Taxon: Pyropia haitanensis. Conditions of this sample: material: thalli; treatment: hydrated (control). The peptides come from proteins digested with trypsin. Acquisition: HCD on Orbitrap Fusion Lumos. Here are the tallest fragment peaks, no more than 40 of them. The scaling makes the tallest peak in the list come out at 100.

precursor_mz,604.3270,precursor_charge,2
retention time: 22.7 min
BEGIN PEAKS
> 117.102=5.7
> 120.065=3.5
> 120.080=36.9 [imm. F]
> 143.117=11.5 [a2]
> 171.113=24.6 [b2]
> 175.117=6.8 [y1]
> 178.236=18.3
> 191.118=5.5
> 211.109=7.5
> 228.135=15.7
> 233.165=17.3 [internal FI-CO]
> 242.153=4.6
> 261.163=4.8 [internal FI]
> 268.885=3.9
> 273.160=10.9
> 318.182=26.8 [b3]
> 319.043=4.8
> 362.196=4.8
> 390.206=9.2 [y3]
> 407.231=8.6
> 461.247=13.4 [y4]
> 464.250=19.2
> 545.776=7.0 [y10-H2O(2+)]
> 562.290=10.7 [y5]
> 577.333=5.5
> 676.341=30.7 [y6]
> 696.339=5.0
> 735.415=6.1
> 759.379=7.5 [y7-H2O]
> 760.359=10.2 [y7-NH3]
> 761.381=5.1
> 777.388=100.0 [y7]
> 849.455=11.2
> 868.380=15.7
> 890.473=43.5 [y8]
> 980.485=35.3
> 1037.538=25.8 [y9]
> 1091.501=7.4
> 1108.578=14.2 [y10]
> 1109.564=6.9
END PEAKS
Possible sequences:
#1 VAFITNTASQR 0.99
Formula: C52H86N16O17 | Mass error: +3.1 ppm | Intensity explained: 66% | Termini: one end was not made by the enzyme